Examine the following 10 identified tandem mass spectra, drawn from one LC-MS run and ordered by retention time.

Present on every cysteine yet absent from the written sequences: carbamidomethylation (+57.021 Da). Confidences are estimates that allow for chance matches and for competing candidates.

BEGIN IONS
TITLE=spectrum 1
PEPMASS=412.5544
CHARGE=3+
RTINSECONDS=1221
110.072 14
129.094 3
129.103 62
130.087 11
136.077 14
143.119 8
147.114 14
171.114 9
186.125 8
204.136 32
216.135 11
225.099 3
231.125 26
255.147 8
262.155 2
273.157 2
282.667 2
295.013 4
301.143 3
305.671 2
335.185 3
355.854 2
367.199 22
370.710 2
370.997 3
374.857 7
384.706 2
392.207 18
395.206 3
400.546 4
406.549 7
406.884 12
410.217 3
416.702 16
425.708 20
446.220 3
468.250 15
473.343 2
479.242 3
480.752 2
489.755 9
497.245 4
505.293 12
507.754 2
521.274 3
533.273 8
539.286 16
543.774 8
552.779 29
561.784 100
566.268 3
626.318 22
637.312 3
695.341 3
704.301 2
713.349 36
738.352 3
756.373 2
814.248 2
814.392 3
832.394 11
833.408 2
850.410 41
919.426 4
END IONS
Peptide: LGSKHSSATYGK [confident]
Modified residues: none | Taxon: Homo sapiens | Measured neutral mass: 1234.641 Da
Assigned peaks:
mz,ion
561.784,y11²⁺
129.103,y1-H2O
850.410,y8
713.349,y7
204.136,y2
552.779,y11-H2O²⁺
626.318,y6
367.199,y3
425.708,y8²⁺
539.286,y5
416.702,y8-H2O²⁺
468.250,y4
110.072,H immonium
136.077,Y immonium
147.114,y1
505.293,b5-H2O
130.087,y1-NH3
832.394,y8-H2O
216.135,int(SK)
171.114,b2
489.755,y9²⁺
143.119,a2
533.273,y10²⁺
255.147,int(GSK-H2O)
186.125,y2-H2O
406.549,prec-H2O³⁺
374.857,y11³⁺
410.217,int(GSKH)
521.274,y5-H2O
225.099,int(HS)
695.341,y7-H2O
262.155,b5²⁺
480.752,y9-H2O²⁺
273.157,int(GSK)
507.754,b10-H2O²⁺
384.706,b8²⁺
305.671,b6²⁺
355.854,y10³⁺

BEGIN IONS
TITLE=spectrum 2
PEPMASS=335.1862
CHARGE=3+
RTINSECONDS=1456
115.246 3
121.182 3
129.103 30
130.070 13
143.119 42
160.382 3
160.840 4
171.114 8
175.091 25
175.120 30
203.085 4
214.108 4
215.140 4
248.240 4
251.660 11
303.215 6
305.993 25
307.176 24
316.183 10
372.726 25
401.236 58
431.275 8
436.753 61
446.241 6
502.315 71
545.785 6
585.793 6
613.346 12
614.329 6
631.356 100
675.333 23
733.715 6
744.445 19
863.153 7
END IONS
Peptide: MAGLEAQKR [confident]
Modified residues: none | Taxon: Homo sapiens | Measured neutral mass: 1002.537 Da
Assigned peaks:
mz,ion
631.356,y5
502.315,y4
436.753,y8²⁺
401.236,y7²⁺
143.119,int(GL-CO)
175.120,y1
175.091,a2
372.726,y6²⁺
307.176,y5-H2O²⁺
744.445,y6
613.346,y5-H2O
251.660,y4²⁺
316.183,y5²⁺
171.114,int(GL)
431.275,y3
303.215,y2
614.329,y5-NH3
203.085,b2

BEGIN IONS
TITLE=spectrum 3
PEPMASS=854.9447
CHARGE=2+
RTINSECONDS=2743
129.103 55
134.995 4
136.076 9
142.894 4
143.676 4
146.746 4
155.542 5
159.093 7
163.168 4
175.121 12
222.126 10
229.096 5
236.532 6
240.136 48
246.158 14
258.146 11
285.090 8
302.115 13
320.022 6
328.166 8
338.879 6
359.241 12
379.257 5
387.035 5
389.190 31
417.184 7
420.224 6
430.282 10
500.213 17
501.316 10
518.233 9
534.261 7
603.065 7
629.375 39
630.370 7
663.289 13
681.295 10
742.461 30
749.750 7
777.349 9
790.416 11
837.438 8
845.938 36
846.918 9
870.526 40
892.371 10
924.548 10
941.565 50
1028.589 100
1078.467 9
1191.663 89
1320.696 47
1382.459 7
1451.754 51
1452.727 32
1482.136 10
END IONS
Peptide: EKMEYSAQLQAALAR [confident]
Modified residues: none | Taxon: Homo sapiens | Measured neutral mass: 1707.875 Da
Assigned peaks:
mz,ion
1028.589,y10
1191.663,y11
1451.754,y13
941.565,y9
240.136,b2-H2O
1320.696,y12
870.526,y8
629.375,y6
845.938,prec-H2O²⁺
389.190,b3
742.461,y7
500.213,b4-H2O
246.158,y2
663.289,b5-H2O
359.241,y3
175.121,y1
258.146,b2
790.416,y14²⁺
501.316,y5
430.282,y4
681.295,b5
924.548,y9-NH3
136.076,Y immonium
518.233,b4

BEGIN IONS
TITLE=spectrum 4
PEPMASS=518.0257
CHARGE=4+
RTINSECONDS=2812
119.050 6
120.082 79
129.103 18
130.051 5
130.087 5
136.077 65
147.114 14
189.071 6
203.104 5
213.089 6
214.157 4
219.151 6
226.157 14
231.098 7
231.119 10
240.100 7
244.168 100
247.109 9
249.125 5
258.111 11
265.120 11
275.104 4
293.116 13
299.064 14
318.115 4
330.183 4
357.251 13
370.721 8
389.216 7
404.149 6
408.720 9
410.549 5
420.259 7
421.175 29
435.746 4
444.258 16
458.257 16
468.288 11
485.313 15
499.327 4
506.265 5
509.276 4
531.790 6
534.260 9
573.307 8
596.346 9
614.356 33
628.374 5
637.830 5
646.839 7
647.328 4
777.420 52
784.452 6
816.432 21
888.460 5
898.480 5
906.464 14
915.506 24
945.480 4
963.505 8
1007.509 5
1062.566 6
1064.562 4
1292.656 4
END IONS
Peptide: KKLEEGMVFTEYEQIPK [confident]
Modified residues: none | Taxon: Homo sapiens | Measured neutral mass: 2068.074 Da
Assigned peaks:
mz,ion
244.168,y2
120.082,F immonium
136.077,Y immonium
777.420,y6
614.356,y5
421.175,int(YEQ)
915.506,b8
816.432,b7
129.103,b2²⁺
458.257,b8²⁺
485.313,y4
226.157,y2-H2O
147.114,y1
906.464,y7
293.116,int(EY)
357.251,y3
258.111,int(EQ)
265.120,int(EY-CO)
468.288,y4-NH3
231.119,int(MV)
534.260,int(YEQI)
408.720,b7²⁺
596.346,y5-H2O
573.307,b10-H2O²⁺
389.216,y6²⁺
240.100,int(EQ-H2O)
231.098,int(TE)
646.839,b11²⁺
1062.566,b9
189.071,int(GM)
531.790,b9²⁺
213.089,int(TE-H2O)
203.104,int(TE-CO)
1007.509,y8
628.374,b5
898.480,b8-NH3
249.125,int(FT)
130.087,y1-NH3
888.460,y7-H2O
637.830,b11-H2O²⁺
275.104,int(EY-H2O)
318.115,int(EGM)
1292.656,b11
499.327,b4

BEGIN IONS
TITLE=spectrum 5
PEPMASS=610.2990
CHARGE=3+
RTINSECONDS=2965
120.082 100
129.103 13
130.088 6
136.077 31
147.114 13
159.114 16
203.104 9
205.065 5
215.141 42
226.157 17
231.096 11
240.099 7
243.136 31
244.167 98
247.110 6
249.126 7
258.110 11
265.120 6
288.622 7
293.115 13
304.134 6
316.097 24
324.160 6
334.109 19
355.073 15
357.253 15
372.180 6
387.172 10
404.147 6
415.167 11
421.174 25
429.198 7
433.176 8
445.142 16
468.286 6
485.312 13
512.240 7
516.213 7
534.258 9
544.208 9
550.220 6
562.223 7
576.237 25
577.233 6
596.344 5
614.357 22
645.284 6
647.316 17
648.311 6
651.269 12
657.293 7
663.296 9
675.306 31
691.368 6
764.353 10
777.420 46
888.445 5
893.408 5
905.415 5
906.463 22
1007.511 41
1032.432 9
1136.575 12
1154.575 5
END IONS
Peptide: LEEGM[+15.9949]VFTEYEQIPK [confident]
Modified residues: oxidation on M5 | Taxon: Homo sapiens | Measured neutral mass: 1827.875 Da
Assigned peaks:
mz,ion
120.082,F immonium
244.167,y2
777.420,y6
215.141,a2
1007.511,y8
243.136,b2
675.306,b6
136.077,Y immonium
421.174,int(YEQ)
576.237,b5
316.097,int(EGM[+15.9949]-H2O)
614.357,y5
906.463,y7
334.109,int(EGM[+15.9949])
226.157,y2-H2O
647.316,a6
357.253,y3
129.103,y1-H2O
147.114,y1
293.115,int(EY)
485.312,y4
1136.575,y9-H2O
258.110,int(EQ)
534.258,int(YEQI)
433.176,int(EGM[+15.9949]V)
429.198,b4
512.240,b5-CH4SO
657.293,b6-H2O
240.099,int(EQ-H2O)
249.126,int(FT)
550.220,int(EYEQ)
265.120,int(EY-CO)
130.088,y1-NH3
468.286,y4-NH3
304.134,int(GM[+15.9949]V)
372.180,b3
596.344,y5-H2O
905.415,b8-H2O
888.445,y7-H2O
205.065,int(GM[+15.9949])
1154.575,y9

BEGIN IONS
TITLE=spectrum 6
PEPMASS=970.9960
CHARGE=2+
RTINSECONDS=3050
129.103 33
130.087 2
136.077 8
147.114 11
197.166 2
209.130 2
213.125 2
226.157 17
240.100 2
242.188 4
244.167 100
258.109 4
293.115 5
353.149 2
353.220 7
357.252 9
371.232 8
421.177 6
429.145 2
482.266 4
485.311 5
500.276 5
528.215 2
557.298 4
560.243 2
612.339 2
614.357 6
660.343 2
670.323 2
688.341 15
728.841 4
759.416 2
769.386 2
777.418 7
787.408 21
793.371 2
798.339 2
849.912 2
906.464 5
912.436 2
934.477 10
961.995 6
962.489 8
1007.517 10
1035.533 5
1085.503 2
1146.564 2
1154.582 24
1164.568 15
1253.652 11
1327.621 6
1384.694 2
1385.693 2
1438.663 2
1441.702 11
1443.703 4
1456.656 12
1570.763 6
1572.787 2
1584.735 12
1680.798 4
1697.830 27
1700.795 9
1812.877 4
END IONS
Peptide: KLEEGMVFTEYEQIPK [confident]
Modified residues: none | Taxon: Homo sapiens | Measured neutral mass: 1939.977 Da
Assigned peaks:
mz,ion
244.167,y2
129.103,y1-H2O
1697.830,b14
1154.582,y9
787.408,b7
226.157,y2-H2O
1164.568,b10
688.341,b6
1584.735,b13
1253.652,y10
147.114,y1
1441.702,y12
934.477,b8
1007.517,y8
357.252,y3
136.077,Y immonium
962.489,prec-NH3²⁺
371.232,b3
777.418,y6
353.220,b3-H2O
1327.621,b11
1570.763,y13
421.177,int(YEQ)
961.995,prec-H2O²⁺
614.357,y5
1035.533,b9
293.115,int(EY)
485.311,y4
906.464,y7
500.276,b4
728.841,b12²⁺
557.298,b5
1680.798,b14-NH3
482.266,b4-H2O
242.188,b2
1812.877,y15
258.109,int(EQ)
130.087,y1-NH3
1385.693,y11 13C
670.323,b6-H2O
759.416,y6-H2O
1384.694,y11
240.100,int(EQ-H2O)
1438.663,b12-H2O
1146.564,b10-H2O
660.343,a6

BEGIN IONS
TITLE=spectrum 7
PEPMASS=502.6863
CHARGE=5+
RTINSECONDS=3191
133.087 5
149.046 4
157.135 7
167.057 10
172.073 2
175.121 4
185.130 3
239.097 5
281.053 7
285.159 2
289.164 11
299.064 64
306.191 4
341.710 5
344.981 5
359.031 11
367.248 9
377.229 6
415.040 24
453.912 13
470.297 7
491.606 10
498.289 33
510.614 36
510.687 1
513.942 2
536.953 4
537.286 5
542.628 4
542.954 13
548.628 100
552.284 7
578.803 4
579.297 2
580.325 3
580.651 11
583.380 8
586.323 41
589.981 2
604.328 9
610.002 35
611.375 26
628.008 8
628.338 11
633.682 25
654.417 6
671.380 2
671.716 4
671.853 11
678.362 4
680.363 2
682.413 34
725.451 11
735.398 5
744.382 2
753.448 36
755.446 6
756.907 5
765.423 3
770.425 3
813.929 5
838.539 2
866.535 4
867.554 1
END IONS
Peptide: RPLMLAALNGLSVARVSGREENR [confident]
Modified residues: none | Taxon: Homo sapiens | Measured neutral mass: 2508.395 Da
Assigned peaks:
mz,ion
548.628,y15³⁺
586.323,y16³⁺
510.614,y14³⁺
753.448,b7
610.002,y17³⁺
682.413,b6
498.289,b4
611.375,b5
633.682,y18³⁺
453.912,y12³⁺
289.164,y2
628.338,y11-NH3²⁺
725.451,a7
671.853,y12-NH3²⁺
491.606,y13³⁺
367.248,b3
583.380,a5
470.297,a4
157.135,int(LA-CO)
654.417,a6
377.229,b7²⁺
341.710,b6²⁺
756.907,y14-NH3²⁺
813.929,y15-NH3²⁺
866.535,b8
306.191,b5²⁺
671.716,y19³⁺ 13C
175.121,y1
578.803,y10-NH3²⁺
185.130,int(LA)
765.423,y14²⁺
172.073,int(NG)
671.380,y19³⁺
680.363,y12²⁺
838.539,a8
285.159,int(LNG)

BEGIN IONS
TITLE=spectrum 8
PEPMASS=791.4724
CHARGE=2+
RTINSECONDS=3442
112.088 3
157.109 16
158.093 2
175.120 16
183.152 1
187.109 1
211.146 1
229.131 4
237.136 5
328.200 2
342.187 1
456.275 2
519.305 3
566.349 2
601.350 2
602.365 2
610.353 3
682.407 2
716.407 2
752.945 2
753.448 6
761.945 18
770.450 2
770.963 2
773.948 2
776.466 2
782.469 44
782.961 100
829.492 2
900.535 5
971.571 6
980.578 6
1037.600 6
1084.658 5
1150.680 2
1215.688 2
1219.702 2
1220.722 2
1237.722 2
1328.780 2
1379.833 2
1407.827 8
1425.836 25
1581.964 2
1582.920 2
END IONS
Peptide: RPLMLAALNGLSVAR [confident]
Modified residues: none | Taxon: Homo sapiens | Measured neutral mass: 1580.930 Da
Assigned peaks:
mz,ion
782.961,prec-NH3²⁺
782.469,prec-H2O²⁺
1425.836,y14
175.120,y1
157.109,y1-H2O
1407.827,b14
1037.600,b10
971.571,y10
980.578,b9
753.448,b7
1084.658,y11
237.136,b2-NH3
900.535,y9
229.131,y2-NH3
519.305,b10²⁺
112.088,R-NH3 immonium
610.353,b12-H2O²⁺
1328.780,y13
829.492,y8
1379.833,a14
1237.722,b12
716.407,y7
682.407,b6
1150.680,b11
158.093,y1-NH3
1215.688,y12
1219.702,b12-H2O
328.200,y3-NH3
602.365,y6
183.152,int(PL-CO)
211.146,int(PL)
342.187,int(PLM)
187.109,int(SV)

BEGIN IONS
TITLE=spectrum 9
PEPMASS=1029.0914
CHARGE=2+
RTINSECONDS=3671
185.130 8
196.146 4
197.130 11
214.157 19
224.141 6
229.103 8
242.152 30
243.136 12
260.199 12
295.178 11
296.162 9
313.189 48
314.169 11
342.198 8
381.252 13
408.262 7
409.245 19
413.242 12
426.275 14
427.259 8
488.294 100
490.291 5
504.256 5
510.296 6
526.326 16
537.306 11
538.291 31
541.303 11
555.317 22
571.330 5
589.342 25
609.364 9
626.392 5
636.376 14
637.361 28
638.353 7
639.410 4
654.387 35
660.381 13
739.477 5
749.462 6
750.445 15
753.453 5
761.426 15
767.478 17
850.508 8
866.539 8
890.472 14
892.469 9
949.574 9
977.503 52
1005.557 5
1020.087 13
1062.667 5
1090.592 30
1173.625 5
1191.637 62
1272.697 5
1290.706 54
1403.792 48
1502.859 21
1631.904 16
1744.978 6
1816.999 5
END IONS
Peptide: QLALEVIVTLSETATPMLK [confident]
Modified residues: none | Taxon: Homo sapiens | Measured neutral mass: 2056.168 Da
Assigned peaks:
mz,ion
488.294,y4
1191.637,y11
1290.706,y12
977.503,y9
1403.792,y13
313.189,b3
654.387,b6
538.291,b5-NH3
1090.592,y10
242.152,b2
637.361,b6-NH3
589.342,y5
555.317,b5
1502.859,y14
409.245,b4-NH3
214.157,a2
767.478,b7
1631.904,y15
761.426,y7
750.445,b7-NH3
890.472,y8
636.376,b6-H2O
426.275,b4
660.381,y6
1020.087,prec-H2O²⁺
260.199,y2
243.136,int(LE)
413.242,int(ALEV)
537.306,b5-H2O
295.178,b3-H2O
296.162,b3-NH3
949.574,b9-H2O
185.130,int(LA)
229.103,int(PM)
866.539,b8
427.259,int(LALE)
408.262,b4-H2O
749.462,b7-H2O
1744.978,y16
224.141,b2-H2O
626.392,a6
1062.667,b10-H2O
1173.625,y11-H2O
571.330,y5-H2O
739.477,a7
1272.697,y12-H2O

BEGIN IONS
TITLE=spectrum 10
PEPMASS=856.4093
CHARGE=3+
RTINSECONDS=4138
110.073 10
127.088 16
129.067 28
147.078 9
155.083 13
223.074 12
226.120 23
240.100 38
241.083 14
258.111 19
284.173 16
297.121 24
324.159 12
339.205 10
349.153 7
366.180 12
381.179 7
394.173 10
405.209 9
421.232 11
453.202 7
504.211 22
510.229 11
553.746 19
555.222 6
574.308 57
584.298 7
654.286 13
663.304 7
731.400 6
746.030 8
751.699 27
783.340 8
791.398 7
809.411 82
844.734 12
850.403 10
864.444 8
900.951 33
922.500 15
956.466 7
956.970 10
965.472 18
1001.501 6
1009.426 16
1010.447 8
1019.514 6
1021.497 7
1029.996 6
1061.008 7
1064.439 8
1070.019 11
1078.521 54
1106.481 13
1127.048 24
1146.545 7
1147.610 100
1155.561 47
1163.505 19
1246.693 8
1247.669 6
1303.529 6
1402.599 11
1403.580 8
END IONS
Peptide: EQGPPEEGSGSHEVPQLPQYHHK [confident]
Modified residues: none | Taxon: Homo sapiens | Measured neutral mass: 2566.206 Da
Assigned peaks:
mz,ion
1147.610,y9
809.411,y6
574.308,y9²⁺
1078.521,y19²⁺
1155.561,y21²⁺
240.100,b2-H2O
900.951,y16²⁺
751.699,y20³⁺
1127.048,y20²⁺
297.121,b3-H2O
226.120,int(PQ)
258.111,b2
965.472,y17²⁺
127.088,int(GP-CO)
284.173,y2
922.500,y7
241.083,b2-NH3
155.083,int(GP)
366.180,int(HEV)
324.159,int(PPE)
1402.599,b14-H2O
421.232,y3
1070.019,y19-NH3²⁺
394.173,b4-H2O
956.970,y17-NH3²⁺
110.073,H immonium
339.205,int(PQL)
850.403,prec-H2O³⁺
405.209,y6²⁺
1403.580,b14-NH3
1246.693,y10
1146.545,y21-H2O²⁺
663.304,int(PQYHH)
453.202,int(PPEE)
584.298,y4
381.179,int(GPPE)
791.398,y13-H2O²⁺
956.466,y17-H2O²⁺
1303.529,b13-H2O
1029.996,y18²⁺

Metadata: Source organism: Homo sapiens. Digestion: trypsin. Peptides were fragmented with HCD.